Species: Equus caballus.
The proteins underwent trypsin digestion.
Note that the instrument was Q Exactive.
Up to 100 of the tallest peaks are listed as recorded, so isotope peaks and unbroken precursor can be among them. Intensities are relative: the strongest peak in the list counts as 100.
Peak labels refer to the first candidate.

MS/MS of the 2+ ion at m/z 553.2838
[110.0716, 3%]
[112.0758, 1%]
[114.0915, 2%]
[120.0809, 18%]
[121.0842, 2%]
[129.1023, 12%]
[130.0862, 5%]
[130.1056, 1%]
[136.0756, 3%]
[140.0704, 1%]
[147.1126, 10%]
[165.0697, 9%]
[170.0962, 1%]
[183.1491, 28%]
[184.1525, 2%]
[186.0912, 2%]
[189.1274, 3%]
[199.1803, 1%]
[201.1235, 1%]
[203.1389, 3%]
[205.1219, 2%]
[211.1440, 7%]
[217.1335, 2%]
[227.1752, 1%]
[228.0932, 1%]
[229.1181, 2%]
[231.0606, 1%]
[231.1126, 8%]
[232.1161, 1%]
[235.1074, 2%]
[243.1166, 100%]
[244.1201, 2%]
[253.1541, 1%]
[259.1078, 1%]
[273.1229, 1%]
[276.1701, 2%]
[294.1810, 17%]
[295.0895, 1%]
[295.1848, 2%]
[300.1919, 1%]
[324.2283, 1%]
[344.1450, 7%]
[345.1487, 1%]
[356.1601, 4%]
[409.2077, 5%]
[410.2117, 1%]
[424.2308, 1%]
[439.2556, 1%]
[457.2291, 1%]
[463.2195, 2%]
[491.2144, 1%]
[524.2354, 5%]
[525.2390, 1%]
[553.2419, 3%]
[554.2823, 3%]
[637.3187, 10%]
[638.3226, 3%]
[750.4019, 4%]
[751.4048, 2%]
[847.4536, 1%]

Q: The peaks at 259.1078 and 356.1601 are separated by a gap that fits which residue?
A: Gap: 97.0523 | Match: proline (P) | Residue mass: 97.0528

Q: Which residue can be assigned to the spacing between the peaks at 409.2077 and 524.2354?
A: They sit 115.0277 apart, and that matches aspartate (D) (residue mass 115.0269).

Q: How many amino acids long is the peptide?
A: Length: 9 residues.

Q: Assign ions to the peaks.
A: 147.1126 (y1+), 294.1810 (y2+), 409.2077 (y3+), 524.2354 (y4+), 637.3187 (y5+), 750.4019 (y6+), 847.4536 (y7+), 424.2308 (y7++), 259.1078 (b2+), 356.1601 (b3+), 129.1023 (y1-H2O+), 130.0862 (y1-NH3+), 276.1701 (y2-H2O+), 231.1126 (a2+), 324.2283 (int. PIL), 344.1450 (int. LDD), 439.2556 (int. PILD), 457.2291 (int. ILDD), 491.2144 (int. LDDF), 554.2823 (int. PILDD), 120.0809 (imm(F)), 121.0842 (imm(F) M+1), 130.1056 (y1-H2O+ M+1), 232.1161 (a2+ M+1), 295.1848 (y2+ M+1), 345.1487 (int. LDD M+1), 410.2117 (y3+ M+1), 525.2390 (y4+ M+1), 638.3226 (y5+ M+1), 751.4048 (y6+ M+1)

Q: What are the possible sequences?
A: [-17.0265]-QFPILDDFK
Estimated confidence: almost certain
Other contenders: none close

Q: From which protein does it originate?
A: Serpin family D member 1 (SERPIND1, F7BM31), residues 226 to 234.